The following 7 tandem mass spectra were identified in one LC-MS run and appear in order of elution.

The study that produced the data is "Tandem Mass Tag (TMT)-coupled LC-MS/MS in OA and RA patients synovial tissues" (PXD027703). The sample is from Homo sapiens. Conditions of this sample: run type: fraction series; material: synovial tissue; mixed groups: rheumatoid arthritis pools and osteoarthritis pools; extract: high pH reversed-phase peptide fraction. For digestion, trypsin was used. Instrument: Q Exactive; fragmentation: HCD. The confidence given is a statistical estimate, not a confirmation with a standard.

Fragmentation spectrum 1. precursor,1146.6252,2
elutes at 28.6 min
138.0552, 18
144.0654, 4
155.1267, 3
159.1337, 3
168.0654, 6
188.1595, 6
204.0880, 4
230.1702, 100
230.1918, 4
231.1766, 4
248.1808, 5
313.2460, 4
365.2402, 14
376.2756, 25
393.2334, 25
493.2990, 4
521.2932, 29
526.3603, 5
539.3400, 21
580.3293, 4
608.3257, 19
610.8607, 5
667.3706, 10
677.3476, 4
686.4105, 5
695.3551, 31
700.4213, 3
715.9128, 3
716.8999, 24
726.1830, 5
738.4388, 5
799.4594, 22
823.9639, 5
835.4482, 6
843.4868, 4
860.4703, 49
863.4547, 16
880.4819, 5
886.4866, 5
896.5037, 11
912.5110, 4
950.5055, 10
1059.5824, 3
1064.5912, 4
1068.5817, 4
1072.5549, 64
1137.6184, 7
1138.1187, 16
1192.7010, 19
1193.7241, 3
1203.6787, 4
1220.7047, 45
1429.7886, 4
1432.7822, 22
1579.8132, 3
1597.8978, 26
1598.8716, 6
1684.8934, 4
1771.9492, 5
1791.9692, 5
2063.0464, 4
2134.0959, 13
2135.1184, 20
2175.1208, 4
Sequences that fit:
- [TMT6plex]-YQSSPAK[TMT6plex]PDSSFYK[TMT6plex] (confidence 99%)
Molecular formula: C97[13C]12H165N20[15N]3O30 | Residues whose order the peaks leave open: P5-A6, P8-D9
Annotation:
138.0552, 18 (?)
144.0654, 4 (?)
155.1267, 3 (?)
159.1337, 3 (?)
168.0654, 6 (?)
188.1595, 6 (?)
204.0880, 4 (?)
230.1702, 100 (intact tag)
230.1918, 4 (?)
231.1766, 4 (?)
248.1808, 5 (?)
313.2460, 4 (?)
365.2402, 14 (a1+)
376.2756, 25 (y1+)
393.2334, 25 (b1+)
493.2990, 4 (a2+)
521.2932, 29 (b2+)
526.3603, 5 (?)
539.3400, 21 (y2+)
580.3293, 4 (a3+)
608.3257, 19 (b3+)
610.8607, 5 (b7++)
667.3706, 10 (?)
677.3476, 4 (b4-H2O+)
686.4105, 5 (y3+)
695.3551, 31 (b4+)
700.4213, 3 (?)
715.9128, 3 (?)
716.8999, 24 (b9++)
726.1830, 5 (?)
738.4388, 5 (internal-PAK[TMT6plex]PD)
799.4594, 22 (y10++)
823.9639, 5 (?)
835.4482, 6 (a6+)
843.4868, 4 (?)
860.4703, 49 (y5+)
863.4547, 16 (b6+)
880.4819, 5 (?)
886.4866, 5 (y12++)
896.5037, 11 (?)
912.5110, 4 (?)
950.5055, 10 (y13++)
1059.5824, 3 (?)
1064.5912, 4 (?)
1068.5817, 4 (?)
1072.5549, 64 (y7+)
1137.6184, 7 (precursor-H2O++)
1138.1187, 16 (precursor-NH3++)
1192.7010, 19 (?)
1193.7241, 3 (?)
1203.6787, 4 (b7-NH3+)
1220.7047, 45 (b7+)
1429.7886, 4 (y8+)
1432.7822, 22 (b9+)
1579.8132, 3 (?)
1597.8978, 26 (y10+)
1598.8716, 6 (?)
1684.8934, 4 (?)
1771.9492, 5 (y12+)
1791.9692, 5 (?)
2063.0464, 4 (?)
2134.0959, 13 (?)
2135.1184, 20 (?)
2175.1208, 4 (?)

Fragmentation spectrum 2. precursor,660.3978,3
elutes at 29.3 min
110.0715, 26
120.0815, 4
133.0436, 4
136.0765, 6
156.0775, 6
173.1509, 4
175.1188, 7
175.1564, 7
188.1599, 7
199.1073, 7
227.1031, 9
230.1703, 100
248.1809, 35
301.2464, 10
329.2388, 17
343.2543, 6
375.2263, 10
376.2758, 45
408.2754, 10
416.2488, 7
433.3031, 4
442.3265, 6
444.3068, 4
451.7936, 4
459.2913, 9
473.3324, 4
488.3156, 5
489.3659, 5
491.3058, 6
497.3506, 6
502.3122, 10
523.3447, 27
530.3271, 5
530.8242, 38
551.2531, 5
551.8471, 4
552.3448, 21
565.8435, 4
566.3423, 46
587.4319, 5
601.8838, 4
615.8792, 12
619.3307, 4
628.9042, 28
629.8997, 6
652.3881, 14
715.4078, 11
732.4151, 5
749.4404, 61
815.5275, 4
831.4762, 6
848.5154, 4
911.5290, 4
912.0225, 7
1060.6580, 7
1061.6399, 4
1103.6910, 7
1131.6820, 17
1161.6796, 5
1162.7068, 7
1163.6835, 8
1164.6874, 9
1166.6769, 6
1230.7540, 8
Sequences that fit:
- [TMT6plex]-K[TMT6plex]VESTGAVPEFK[TMT6plex] (confidence 99%)
Molecular formula: C82[13C]12H154N17[15N]3O25 | Residues whose order the peaks leave open: V2-E3
Annotation:
110.0715, 26 (?)
120.0815, 4 (F immonium)
133.0436, 4 (?)
136.0765, 6 (?)
156.0775, 6 (?)
173.1509, 4 (?)
175.1188, 7 (?)
175.1564, 7 (?)
188.1599, 7 (?)
199.1073, 7 (internal-PE-CO)
227.1031, 9 (internal-PE)
230.1703, 100 (intact tag)
248.1809, 35 (?)
301.2464, 10 (?)
329.2388, 17 (?)
343.2543, 6 (?)
375.2263, 10 (y4++)
376.2758, 45 (y1+)
408.2754, 10 (b3++)
416.2488, 7 (y5-NH3++)
433.3031, 4 (?)
442.3265, 6 (?)
444.3068, 4 (?)
451.7936, 4 (b4++)
459.2913, 9 (?)
473.3324, 4 (?)
488.3156, 5 (?)
489.3659, 5 (?)
491.3058, 6 (?)
497.3506, 6 (?)
502.3122, 10 (b5++)
523.3447, 27 (y2+)
530.3271, 5 (?)
530.8242, 38 (b6++)
551.2531, 5 (?)
551.8471, 4 (?)
552.3448, 21 (?)
565.8435, 4 (?)
566.3423, 46 (b7++)
587.4319, 5 (b1+)
601.8838, 4 (?)
615.8792, 12 (b8++)
619.3307, 4 (?)
628.9042, 28 (?)
629.8997, 6 (?)
652.3881, 14 (y3+)
715.4078, 11 (?)
732.4151, 5 (y4-NH3+)
749.4404, 61 (y4+)
815.5275, 4 (b3+)
831.4762, 6 (y5-NH3+)
848.5154, 4 (y5+)
911.5290, 4 (?)
912.0225, 7 (?)
1060.6580, 7 (b6+)
1061.6399, 4 (?)
1103.6910, 7 (a7+)
1131.6820, 17 (b7+)
1161.6796, 5 (?)
1162.7068, 7 (?)
1163.6835, 8 (?)
1164.6874, 9 (?)
1166.6769, 6 (?)
1230.7540, 8 (b8+)

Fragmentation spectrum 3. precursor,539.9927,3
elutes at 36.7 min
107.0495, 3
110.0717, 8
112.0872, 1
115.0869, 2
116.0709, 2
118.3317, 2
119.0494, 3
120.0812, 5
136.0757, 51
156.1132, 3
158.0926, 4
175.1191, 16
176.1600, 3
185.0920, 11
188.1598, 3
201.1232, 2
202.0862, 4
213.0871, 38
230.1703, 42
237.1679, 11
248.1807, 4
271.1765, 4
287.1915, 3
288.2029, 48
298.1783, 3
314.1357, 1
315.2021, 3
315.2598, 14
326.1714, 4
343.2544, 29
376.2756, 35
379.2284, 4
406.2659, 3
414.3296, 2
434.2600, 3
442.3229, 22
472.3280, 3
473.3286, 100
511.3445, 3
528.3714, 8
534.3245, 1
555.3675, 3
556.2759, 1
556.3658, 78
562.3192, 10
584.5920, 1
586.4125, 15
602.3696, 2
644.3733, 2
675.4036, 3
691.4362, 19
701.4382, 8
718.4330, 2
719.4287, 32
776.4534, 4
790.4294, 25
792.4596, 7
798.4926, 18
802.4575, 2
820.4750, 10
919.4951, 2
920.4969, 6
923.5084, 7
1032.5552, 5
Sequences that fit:
- [TMT6plex]-IVNYTPDLPK[TMT6plex] (confidence 99%)
Molecular formula: C70[13C]8H126N14[15N]2O20 | Residues whose order the peaks leave open: none
Annotation:
107.0495, 3 (?)
110.0717, 8 (?)
112.0872, 1 (?)
115.0869, 2 (?)
116.0709, 2 (?)
118.3317, 2 (?)
119.0494, 3 (?)
120.0812, 5 (?)
136.0757, 51 (Y immonium)
156.1132, 3 (?)
158.0926, 4 (?)
175.1191, 16 (?)
176.1600, 3 (?)
185.0920, 11 (internal-PD-CO)
188.1598, 3 (?)
201.1232, 2 (?)
202.0862, 4 (?)
213.0871, 38 (internal-PD)
230.1703, 42 (intact tag)
237.1679, 11 (y2++)
248.1807, 4 (?)
271.1765, 4 (?)
287.1915, 3 (?)
288.2029, 48 (?)
298.1783, 3 (?)
314.1357, 1 (internal-TPD)
315.2021, 3 (?)
315.2598, 14 (a1+)
326.1714, 4 (internal-PDL)
343.2544, 29 (b1+)
376.2756, 35 (y1+)
379.2284, 4 (?)
406.2659, 3 (?)
414.3296, 2 (a2+)
434.2600, 3 (?)
442.3229, 22 (b2+)
472.3280, 3 (?)
473.3286, 100 (y2+)
511.3445, 3 (?)
528.3714, 8 (a3+)
534.3245, 1 (?)
555.3675, 3 (?)
556.2759, 1 (?)
556.3658, 78 (b3+)
562.3192, 10 (?)
584.5920, 1 (?)
586.4125, 15 (y3+)
602.3696, 2 (?)
644.3733, 2 (?)
675.4036, 3 (?)
691.4362, 19 (a4+)
701.4382, 8 (y4+)
718.4330, 2 (?)
719.4287, 32 (b4+)
776.4534, 4 (?)
790.4294, 25 (?)
792.4596, 7 (?)
798.4926, 18 (y5+)
802.4575, 2 (?)
820.4750, 10 (b5+)
919.4951, 2 (?)
920.4969, 6 (?)
923.5084, 7 (?)
1032.5552, 5 (b7+)

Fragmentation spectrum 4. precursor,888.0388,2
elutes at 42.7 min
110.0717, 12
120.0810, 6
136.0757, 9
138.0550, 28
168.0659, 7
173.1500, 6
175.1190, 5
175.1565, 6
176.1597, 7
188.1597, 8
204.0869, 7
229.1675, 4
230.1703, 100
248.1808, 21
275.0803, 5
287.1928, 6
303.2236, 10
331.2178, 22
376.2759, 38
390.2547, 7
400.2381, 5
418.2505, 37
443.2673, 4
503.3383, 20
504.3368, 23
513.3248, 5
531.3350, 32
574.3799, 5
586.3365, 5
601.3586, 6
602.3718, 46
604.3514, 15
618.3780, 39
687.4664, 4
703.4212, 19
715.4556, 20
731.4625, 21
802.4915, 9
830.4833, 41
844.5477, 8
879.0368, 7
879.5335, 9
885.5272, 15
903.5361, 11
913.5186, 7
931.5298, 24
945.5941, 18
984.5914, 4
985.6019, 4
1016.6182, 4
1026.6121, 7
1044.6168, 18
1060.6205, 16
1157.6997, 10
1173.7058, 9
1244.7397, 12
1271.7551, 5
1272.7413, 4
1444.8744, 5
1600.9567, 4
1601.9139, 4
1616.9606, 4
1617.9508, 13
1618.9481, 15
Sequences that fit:
- [TMT6plex]-TSIAIDTIINQK[TMT6plex] (confidence 99%)
Molecular formula: C73[13C]8H141N17[15N]2O24 | Residues whose order the peaks leave open: none
Annotation:
110.0717, 12 (?)
120.0810, 6 (?)
136.0757, 9 (?)
138.0550, 28 (?)
168.0659, 7 (?)
173.1500, 6 (?)
175.1190, 5 (?)
175.1565, 6 (?)
176.1597, 7 (?)
188.1597, 8 (?)
204.0869, 7 (?)
229.1675, 4 (?)
230.1703, 100 (intact tag)
248.1808, 21 (?)
275.0803, 5 (?)
287.1928, 6 (?)
303.2236, 10 (a1+)
331.2178, 22 (b1+)
376.2759, 38 (y1+)
390.2547, 7 (a2+)
400.2381, 5 (b2-H2O+)
418.2505, 37 (b2+)
443.2673, 4 (?)
503.3383, 20 (a3+)
504.3368, 23 (y2+)
513.3248, 5 (b3-H2O+)
531.3350, 32 (b3+)
574.3799, 5 (a4+)
586.3365, 5 (?)
601.3586, 6 (?)
602.3718, 46 (b4+)
604.3514, 15 (?)
618.3780, 39 (y3+)
687.4664, 4 (?)
703.4212, 19 (?)
715.4556, 20 (b5+)
731.4625, 21 (y4+)
802.4915, 9 (a6+)
830.4833, 41 (b6+)
844.5477, 8 (y5+)
879.0368, 7 (precursor-H2O++)
879.5335, 9 (precursor-NH3++)
885.5272, 15 (?)
903.5361, 11 (a7+)
913.5186, 7 (b7-H2O+)
931.5298, 24 (b7+)
945.5941, 18 (y6+)
984.5914, 4 (?)
985.6019, 4 (?)
1016.6182, 4 (a8+)
1026.6121, 7 (b8-H2O+)
1044.6168, 18 (b8+)
1060.6205, 16 (y7+)
1157.6997, 10 (b9+)
1173.7058, 9 (y8+)
1244.7397, 12 (y9+)
1271.7551, 5 (?)
1272.7413, 4 (?)
1444.8744, 5 (?)
1600.9567, 4 (?)
1601.9139, 4 (?)
1616.9606, 4 (?)
1617.9508, 13 (?)
1618.9481, 15 (?)

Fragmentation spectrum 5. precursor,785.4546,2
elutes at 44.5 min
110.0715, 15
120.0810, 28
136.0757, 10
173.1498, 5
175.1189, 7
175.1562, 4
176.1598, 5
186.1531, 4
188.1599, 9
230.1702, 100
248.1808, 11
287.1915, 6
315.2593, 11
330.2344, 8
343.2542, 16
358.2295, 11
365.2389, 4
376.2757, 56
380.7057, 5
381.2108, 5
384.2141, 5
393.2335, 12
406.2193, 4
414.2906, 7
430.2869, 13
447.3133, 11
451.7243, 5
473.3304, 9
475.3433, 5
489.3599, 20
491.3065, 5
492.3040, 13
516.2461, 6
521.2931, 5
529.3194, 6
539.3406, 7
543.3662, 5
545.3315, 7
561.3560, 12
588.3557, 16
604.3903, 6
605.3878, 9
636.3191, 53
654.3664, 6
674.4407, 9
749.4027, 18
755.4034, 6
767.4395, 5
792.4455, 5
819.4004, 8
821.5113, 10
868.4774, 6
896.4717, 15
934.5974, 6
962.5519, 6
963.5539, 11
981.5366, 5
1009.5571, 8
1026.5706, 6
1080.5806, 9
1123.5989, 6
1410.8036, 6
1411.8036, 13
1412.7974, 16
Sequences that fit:
- [TMT6plex]-GAYDIFLNAK[TMT6plex] (confidence 99%)
Molecular formula: C68[13C]8H118N14[15N]2O19 | Residues whose order the peaks leave open: none
Annotation:
110.0715, 15 (?)
120.0810, 28 (F immonium)
136.0757, 10 (Y immonium)
173.1498, 5 (?)
175.1189, 7 (?)
175.1562, 4 (?)
176.1598, 5 (?)
186.1531, 4 (?)
188.1599, 9 (?)
230.1702, 100 (intact tag)
248.1808, 11 (?)
287.1915, 6 (b1+)
315.2593, 11 (?)
330.2344, 8 (a2+)
343.2542, 16 (?)
358.2295, 11 (b2+)
365.2389, 4 (?)
376.2757, 56 (y1+)
380.7057, 5 (?)
381.2108, 5 (?)
384.2141, 5 (?)
393.2335, 12 (?)
406.2193, 4 (?)
414.2906, 7 (?)
430.2869, 13 (y2-NH3+)
447.3133, 11 (y2+)
451.7243, 5 (?)
473.3304, 9 (?)
475.3433, 5 (?)
489.3599, 20 (?)
491.3065, 5 (?)
492.3040, 13 (?)
516.2461, 6 (?)
521.2931, 5 (b3+)
529.3194, 6 (?)
539.3406, 7 (?)
543.3662, 5 (?)
545.3315, 7 (?)
561.3560, 12 (y3+)
588.3557, 16 (?)
604.3903, 6 (?)
605.3878, 9 (?)
636.3191, 53 (b4+)
654.3664, 6 (?)
674.4407, 9 (y4+)
749.4027, 18 (b5+)
755.4034, 6 (?)
767.4395, 5 (?)
792.4455, 5 (?)
819.4004, 8 (?)
821.5113, 10 (y5+)
868.4774, 6 (a6+)
896.4717, 15 (b6+)
934.5974, 6 (y6+)
962.5519, 6 (?)
963.5539, 11 (?)
981.5366, 5 (?)
1009.5571, 8 (b7+)
1026.5706, 6 (?)
1080.5806, 9 (?)
1123.5989, 6 (b8+)
1410.8036, 6 (?)
1411.8036, 13 (?)
1412.7974, 16 (?)
Apparently also in the isolation window: [TMT6plex]-YVLPNFEVK[TMT6plex]/2 at m/z 783.97, with y2+ 475.3433, b2+ 492.3040, y3+ 604.3903, b3+ 605.3878, y6+ 962.5519, b6+ 963.5539

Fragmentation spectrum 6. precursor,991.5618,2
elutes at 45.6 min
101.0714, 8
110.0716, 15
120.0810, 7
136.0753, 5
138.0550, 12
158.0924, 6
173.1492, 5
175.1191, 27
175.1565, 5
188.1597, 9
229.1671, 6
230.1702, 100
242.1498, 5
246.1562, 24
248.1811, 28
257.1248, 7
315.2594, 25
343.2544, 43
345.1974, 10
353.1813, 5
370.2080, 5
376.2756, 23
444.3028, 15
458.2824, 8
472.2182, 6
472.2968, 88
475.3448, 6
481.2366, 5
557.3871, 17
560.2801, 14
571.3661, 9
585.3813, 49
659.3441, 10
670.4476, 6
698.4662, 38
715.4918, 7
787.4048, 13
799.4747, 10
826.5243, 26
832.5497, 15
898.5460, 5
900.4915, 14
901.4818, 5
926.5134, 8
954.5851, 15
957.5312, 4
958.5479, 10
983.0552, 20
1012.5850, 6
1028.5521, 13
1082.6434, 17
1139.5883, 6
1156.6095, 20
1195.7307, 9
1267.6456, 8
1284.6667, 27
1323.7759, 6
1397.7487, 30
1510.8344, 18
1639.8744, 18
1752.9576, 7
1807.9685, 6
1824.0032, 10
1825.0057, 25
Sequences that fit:
- [TMT6plex]-LEILQQQLQVANEAR (confidence 99%)
Molecular formula: C83[13C]4H149N24[15N]O27 | Residues whose order the peaks leave open: A11-E13
Annotation:
101.0714, 8 (Q immonium)
110.0716, 15 (?)
120.0810, 7 (?)
136.0753, 5 (?)
138.0550, 12 (?)
158.0924, 6 (y1-NH3+)
173.1492, 5 (?)
175.1191, 27 (y1+)
175.1565, 5 (?)
188.1597, 9 (?)
229.1671, 6 (?)
230.1702, 100 (intact tag)
242.1498, 5 (internal-LQ)
246.1562, 24 (y2+)
248.1811, 28 (?)
257.1248, 7 (internal-QQ)
315.2594, 25 (a1+)
343.2544, 43 (b1+)
345.1974, 10 (?)
353.1813, 5 (?)
370.2080, 5 (internal-LQQ)
376.2756, 23 (?)
444.3028, 15 (a2+)
458.2824, 8 (?)
472.2182, 6 (y4-NH3+)
472.2968, 88 (b2+)
475.3448, 6 (?)
481.2366, 5 (?)
557.3871, 17 (a3+)
560.2801, 14 (y5+)
571.3661, 9 (?)
585.3813, 49 (b3+)
659.3441, 10 (y6+)
670.4476, 6 (?)
698.4662, 38 (b4+)
715.4918, 7 (?)
787.4048, 13 (y7+)
799.4747, 10 (?)
826.5243, 26 (b5+)
832.5497, 15 (?)
898.5460, 5 (?)
900.4915, 14 (y8+)
901.4818, 5 (?)
926.5134, 8 (?)
954.5851, 15 (b6+)
957.5312, 4 (?)
958.5479, 10 (?)
983.0552, 20 (precursor-NH3++)
1012.5850, 6 (?)
1028.5521, 13 (y9+)
1082.6434, 17 (b7+)
1139.5883, 6 (y10-NH3+)
1156.6095, 20 (y10+)
1195.7307, 9 (b8+)
1267.6456, 8 (y11-NH3+)
1284.6667, 27 (y11+)
1323.7759, 6 (b9+)
1397.7487, 30 (y12+)
1510.8344, 18 (y13+)
1639.8744, 18 (y14+)
1752.9576, 7 (?)
1807.9685, 6 (?)
1824.0032, 10 (?)
1825.0057, 25 (?)

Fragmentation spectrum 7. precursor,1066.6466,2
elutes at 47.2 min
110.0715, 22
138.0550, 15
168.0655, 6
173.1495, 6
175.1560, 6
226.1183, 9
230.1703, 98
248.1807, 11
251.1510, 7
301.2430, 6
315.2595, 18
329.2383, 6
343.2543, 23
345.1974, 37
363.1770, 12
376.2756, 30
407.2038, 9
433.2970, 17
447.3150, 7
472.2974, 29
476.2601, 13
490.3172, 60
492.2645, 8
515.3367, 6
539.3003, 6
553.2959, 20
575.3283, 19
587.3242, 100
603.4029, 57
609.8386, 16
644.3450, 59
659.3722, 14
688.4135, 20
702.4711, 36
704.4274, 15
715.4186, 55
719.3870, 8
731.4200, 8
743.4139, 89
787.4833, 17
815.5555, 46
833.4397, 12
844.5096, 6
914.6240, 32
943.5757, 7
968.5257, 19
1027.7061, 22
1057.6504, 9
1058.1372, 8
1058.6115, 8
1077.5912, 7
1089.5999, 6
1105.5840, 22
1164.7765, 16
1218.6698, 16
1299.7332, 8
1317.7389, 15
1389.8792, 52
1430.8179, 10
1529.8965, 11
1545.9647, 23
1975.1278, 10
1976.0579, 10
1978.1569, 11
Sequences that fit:
- [TMT6plex]-IEDGVPQHLVLVLGGK[TMT6plex] (confidence 99%)
Molecular formula: C92[13C]8H168N22[15N]2O26 | Residues whose order the peaks leave open: P6-Q7
Annotation:
110.0715, 22 (H immonium)
138.0550, 15 (?)
168.0655, 6 (?)
173.1495, 6 (?)
175.1560, 6 (?)
226.1183, 9 (internal-PQ)
230.1703, 98 (intact tag)
248.1807, 11 (?)
251.1510, 7 (internal-HL)
301.2430, 6 (?)
315.2595, 18 (a1+)
329.2383, 6 (?)
343.2543, 23 (b1+)
345.1974, 37 (?)
363.1770, 12 (internal-PQH)
376.2756, 30 (y1+)
407.2038, 9 (?)
433.2970, 17 (y2+)
447.3150, 7 (?)
472.2974, 29 (b2+)
476.2601, 13 (internal-PQHL)
490.3172, 60 (y3+)
492.2645, 8 (?)
515.3367, 6 (?)
539.3003, 6 (?)
553.2959, 20 (b8++)
575.3283, 19 (internal-PQHLV)
587.3242, 100 (b3+)
603.4029, 57 (y4+)
609.8386, 16 (b9++)
644.3450, 59 (b4+)
659.3722, 14 (b10++)
688.4135, 20 (internal-PQHLVL)
702.4711, 36 (y5+)
704.4274, 15 (?)
715.4186, 55 (a5+)
719.3870, 8 (?)
731.4200, 8 (?)
743.4139, 89 (b5+)
787.4833, 17 (?)
815.5555, 46 (y6+)
833.4397, 12 (?)
844.5096, 6 (?)
914.6240, 32 (y7+)
943.5757, 7 (?)
968.5257, 19 (b7+)
1027.7061, 22 (y8+)
1057.6504, 9 (precursor-H2O++)
1058.1372, 8 (precursor-NH3++)
1058.6115, 8 (?)
1077.5912, 7 (a8+)
1089.5999, 6 (?)
1105.5840, 22 (b8+)
1164.7765, 16 (y9+)
1218.6698, 16 (b9+)
1299.7332, 8 (b10-H2O+)
1317.7389, 15 (b10+)
1389.8792, 52 (y11+)
1430.8179, 10 (b11+)
1529.8965, 11 (b12+)
1545.9647, 23 (y13+)
1975.1278, 10 (?)
1976.0579, 10 (?)
1978.1569, 11 (?)